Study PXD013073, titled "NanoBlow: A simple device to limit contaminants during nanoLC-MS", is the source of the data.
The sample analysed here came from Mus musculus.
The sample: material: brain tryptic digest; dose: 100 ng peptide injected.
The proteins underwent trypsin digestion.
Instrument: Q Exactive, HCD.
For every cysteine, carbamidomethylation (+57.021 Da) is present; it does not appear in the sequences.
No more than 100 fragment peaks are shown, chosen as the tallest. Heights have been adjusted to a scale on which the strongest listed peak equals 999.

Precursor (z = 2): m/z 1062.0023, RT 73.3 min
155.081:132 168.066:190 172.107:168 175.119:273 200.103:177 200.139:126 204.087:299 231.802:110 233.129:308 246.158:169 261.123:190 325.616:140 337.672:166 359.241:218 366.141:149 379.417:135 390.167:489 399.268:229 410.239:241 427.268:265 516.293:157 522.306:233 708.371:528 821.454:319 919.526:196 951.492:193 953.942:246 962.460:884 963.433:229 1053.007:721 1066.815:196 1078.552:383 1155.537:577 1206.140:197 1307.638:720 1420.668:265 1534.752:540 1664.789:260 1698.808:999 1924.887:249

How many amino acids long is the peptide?
Its length is 18 residues.

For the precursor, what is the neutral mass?
2121.990 Da, which is the difference m/z − 1.00728 multiplied by 2.

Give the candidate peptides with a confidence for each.
QAPYENLNDQELGEYLAR
Probability correct: 0.99

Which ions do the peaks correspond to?
962.46 = y16(2+); 1053.01 = precursor-H2O(2+); 1307.64 = y11; 1534.75 = y13; 708.37 = y6; 390.17 = int PYE; 1078.55 = y9; 821.45 = y7; 233.13 = int PY-CO; 175.12 = y1; 953.94 = y16-NH3(2+); 522.31 = y4; 359.24 = y3; 261.12 = int PY; 200.10 = b2; 246.16 = y2; 172.11 = a2

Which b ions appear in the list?
b2.